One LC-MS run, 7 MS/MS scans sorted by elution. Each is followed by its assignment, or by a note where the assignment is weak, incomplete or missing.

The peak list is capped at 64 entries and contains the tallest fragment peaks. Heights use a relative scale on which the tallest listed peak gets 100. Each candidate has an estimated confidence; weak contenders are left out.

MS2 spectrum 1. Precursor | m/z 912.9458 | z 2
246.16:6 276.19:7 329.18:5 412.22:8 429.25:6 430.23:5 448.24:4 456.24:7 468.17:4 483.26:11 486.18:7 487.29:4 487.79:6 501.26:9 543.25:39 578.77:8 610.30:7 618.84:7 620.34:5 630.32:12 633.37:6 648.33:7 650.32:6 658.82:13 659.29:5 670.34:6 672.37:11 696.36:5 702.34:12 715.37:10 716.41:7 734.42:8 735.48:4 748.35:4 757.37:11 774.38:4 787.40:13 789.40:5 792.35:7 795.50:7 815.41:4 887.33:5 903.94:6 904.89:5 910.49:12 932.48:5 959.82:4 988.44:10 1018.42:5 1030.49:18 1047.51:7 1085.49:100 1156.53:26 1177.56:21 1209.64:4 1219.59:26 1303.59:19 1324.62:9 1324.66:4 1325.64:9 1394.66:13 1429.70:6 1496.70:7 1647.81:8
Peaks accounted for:
m/z 1177.56: y10
m/z 1030.49: y9
m/z 787.40: y7
m/z 630.32: b7-18
m/z 483.26: b6-18
m/z 672.37: y6
m/z 1324.62: y11
m/z 501.26: b6
m/z 412.22: b5-18
m/z 648.33: b7
m/z 1496.70: y13
m/z 903.94: parent-18^2+
m/z 246.16: y2
m/z 329.18: b4
m/z 430.23: b5
m/z 620.34: a7
m/z 487.29: y4
Potential peptides:
1. SGIATAFFNEN(deam)NAQLAR (0.95)
Modified residues: deamidation on N11
Chemical formula: C79H121N23O27
Theoretical neutral mass: 1823.8802 Da
Bonds covered: 9 of 16
Order not fixed by the main ion series: S1-A4, N9-E10, N12-A13, Q14-L15, A16-R17

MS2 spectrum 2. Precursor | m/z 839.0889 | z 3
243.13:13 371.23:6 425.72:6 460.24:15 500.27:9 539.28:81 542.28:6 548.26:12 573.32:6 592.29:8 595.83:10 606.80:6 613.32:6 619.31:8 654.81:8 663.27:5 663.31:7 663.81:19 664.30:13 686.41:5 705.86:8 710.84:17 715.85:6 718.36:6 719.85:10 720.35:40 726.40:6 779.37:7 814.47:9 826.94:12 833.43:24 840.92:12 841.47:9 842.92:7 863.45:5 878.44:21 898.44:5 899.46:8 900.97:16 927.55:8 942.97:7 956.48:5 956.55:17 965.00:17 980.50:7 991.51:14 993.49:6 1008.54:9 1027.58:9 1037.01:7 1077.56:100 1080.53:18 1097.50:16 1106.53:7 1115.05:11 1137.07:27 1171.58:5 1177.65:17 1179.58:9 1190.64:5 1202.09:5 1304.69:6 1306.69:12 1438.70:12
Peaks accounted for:
m/z 1077.56: y11
m/z 539.28: y11^2+
m/z 720.35: y8
m/z 1137.07: y22^2+
m/z 833.43: y9
m/z 1080.53: y21^2+
m/z 243.13: b2
m/z 1438.70: b13
m/z 548.26: y6
m/z 595.83: y12^2+
m/z 619.31: y7
m/z 899.46: y17^2+
m/z 942.97: y18^2+
m/z 1037.01: y20^2+
m/z 980.50: y10
m/z 993.49: y19^2+
m/z 613.32: b6-18
m/z 1304.69: y13
m/z 718.36: b7
m/z 1190.64: y12
Potential peptides:
1. IELSSTSQTEINLPFITADASGAK with a sodium ion in place of a proton (+21.982 Da) (unlocalised) (0.90)

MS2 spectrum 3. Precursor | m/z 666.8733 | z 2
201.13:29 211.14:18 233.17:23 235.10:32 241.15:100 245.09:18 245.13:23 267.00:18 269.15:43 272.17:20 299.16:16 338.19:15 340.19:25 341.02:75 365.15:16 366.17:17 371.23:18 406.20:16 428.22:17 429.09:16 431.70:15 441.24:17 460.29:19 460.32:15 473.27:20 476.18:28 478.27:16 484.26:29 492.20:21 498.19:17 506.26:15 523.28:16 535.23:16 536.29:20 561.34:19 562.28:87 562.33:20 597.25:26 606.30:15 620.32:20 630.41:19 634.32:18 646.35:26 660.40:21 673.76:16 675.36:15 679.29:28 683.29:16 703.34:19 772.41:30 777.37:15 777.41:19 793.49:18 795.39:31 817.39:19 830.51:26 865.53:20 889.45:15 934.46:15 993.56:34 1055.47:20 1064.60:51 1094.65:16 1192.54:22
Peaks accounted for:
m/z 241.15: a2
m/z 1064.60: y10
m/z 269.15: b2
m/z 993.56: y9
m/z 340.19: b3
m/z 630.41: y6
m/z 703.34: b6
m/z 371.23: internal LGVT
m/z 793.49: y7
m/z 460.32: y4
Potential peptides:
1. (+26)-EIAEAYLGVTIK (0.40)
2. anything else (0.60)

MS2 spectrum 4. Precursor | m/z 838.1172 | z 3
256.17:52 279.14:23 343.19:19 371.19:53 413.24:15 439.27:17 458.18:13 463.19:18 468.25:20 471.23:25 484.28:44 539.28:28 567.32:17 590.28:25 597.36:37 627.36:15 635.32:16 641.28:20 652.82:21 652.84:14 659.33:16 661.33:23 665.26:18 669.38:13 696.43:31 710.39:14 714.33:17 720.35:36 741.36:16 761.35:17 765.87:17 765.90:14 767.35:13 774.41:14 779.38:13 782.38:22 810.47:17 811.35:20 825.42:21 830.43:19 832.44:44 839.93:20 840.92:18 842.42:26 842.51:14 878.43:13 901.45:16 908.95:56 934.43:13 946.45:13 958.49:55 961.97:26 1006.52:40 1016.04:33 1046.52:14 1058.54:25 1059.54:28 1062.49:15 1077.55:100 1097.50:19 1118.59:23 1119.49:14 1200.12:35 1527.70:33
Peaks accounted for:
m/z 908.95: y17^2+
m/z 958.49: y18^2+
m/z 371.19: b4
m/z 256.17: b3
m/z 484.28: b5
m/z 832.44: parent-17^3+
m/z 1006.52: y19-17^2+
m/z 597.36: b6
m/z 1200.12: y23^2+
m/z 696.43: b7
m/z 343.19: a4
m/z 810.47: b8
m/z 413.24: internal ADLL
Potential peptides:
1. IAADLLVNPAQVNIGNVDELVANK with a sodium ion in place of a proton (+21.982 Da); the site is not settled (0.40)
2. anything else (0.60)

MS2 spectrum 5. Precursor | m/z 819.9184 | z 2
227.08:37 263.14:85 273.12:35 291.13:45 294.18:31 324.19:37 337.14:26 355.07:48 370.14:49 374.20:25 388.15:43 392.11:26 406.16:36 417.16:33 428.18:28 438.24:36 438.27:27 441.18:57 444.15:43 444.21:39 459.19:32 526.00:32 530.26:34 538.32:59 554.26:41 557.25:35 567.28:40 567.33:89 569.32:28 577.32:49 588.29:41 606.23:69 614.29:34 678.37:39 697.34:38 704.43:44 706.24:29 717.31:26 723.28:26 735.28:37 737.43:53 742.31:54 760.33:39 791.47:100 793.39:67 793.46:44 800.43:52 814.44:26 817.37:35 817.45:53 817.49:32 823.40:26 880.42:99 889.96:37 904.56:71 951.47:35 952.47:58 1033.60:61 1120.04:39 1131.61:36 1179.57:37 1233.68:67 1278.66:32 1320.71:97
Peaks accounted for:
m/z 791.47: y7
m/z 1320.71: y12
m/z 904.56: y8
m/z 606.23: b5
m/z 1233.68: y11
m/z 1033.60: y9
m/z 291.13: a2
m/z 704.43: y6
m/z 388.15: b3-18
m/z 735.28: b6
m/z 406.16: b3
m/z 459.19: b4-18
Potential peptides:
1. (ac)-EFSAEEISSMILIK (0.40)
2. anything else (0.60)

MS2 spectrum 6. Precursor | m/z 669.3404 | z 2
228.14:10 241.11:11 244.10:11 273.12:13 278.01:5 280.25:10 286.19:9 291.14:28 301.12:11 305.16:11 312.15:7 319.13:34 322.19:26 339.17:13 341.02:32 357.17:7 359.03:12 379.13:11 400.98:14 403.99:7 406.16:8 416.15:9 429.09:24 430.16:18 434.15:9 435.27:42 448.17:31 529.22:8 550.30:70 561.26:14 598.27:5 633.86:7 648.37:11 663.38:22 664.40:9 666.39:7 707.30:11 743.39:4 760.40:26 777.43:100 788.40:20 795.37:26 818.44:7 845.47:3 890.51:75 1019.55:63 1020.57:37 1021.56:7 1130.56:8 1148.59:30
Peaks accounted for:
m/z 777.43: y6
m/z 890.51: y7
m/z 550.30: y4
m/z 1019.55: y8
m/z 435.27: y3
m/z 319.13: b2
m/z 448.17: b3
m/z 1148.59: y9
m/z 291.14: a2
m/z 760.40: y6-17
m/z 322.19: y2
m/z 663.38: y5
m/z 430.16: b3-18
m/z 561.26: b4
m/z 301.12: b2-18
m/z 305.16: y2-17
m/z 228.14: internal LN
Potential peptides:
1. (ac)-FEELNIDLFR (0.85)
2. anything else (0.15)
Modified residues: acetylation on the N-terminus
Chemical formula: C62H92N14O19
Theoretical neutral mass: 1336.6663 Da
Bonds covered: 8 of 9
Order not fixed by the main ion series: F9-R10

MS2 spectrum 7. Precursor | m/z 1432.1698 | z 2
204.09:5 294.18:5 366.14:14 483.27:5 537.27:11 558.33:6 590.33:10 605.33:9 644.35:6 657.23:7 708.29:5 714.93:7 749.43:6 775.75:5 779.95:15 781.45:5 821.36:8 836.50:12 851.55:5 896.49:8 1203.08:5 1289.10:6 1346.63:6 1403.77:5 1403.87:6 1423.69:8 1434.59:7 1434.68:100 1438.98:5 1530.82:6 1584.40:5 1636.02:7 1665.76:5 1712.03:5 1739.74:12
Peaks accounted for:
m/z 1739.74: b17
m/z 537.27: y4
m/z 896.49: y7
m/z 821.36: b8
m/z 749.43: y6
m/z 708.29: b7
m/z 294.18: y2
Potential peptides:
1. ATN(deam)GDTFLGGEDFDNALLDFLVNEFK (0.75)
2. anything else (0.25)

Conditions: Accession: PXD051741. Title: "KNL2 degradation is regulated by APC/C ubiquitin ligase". Sample species: Arabidopsis thaliana. The sample: extract: IgG bead affinity purification, in-gel tryptic digest. Cleavage enzyme: trypsin. Acquired on maXis.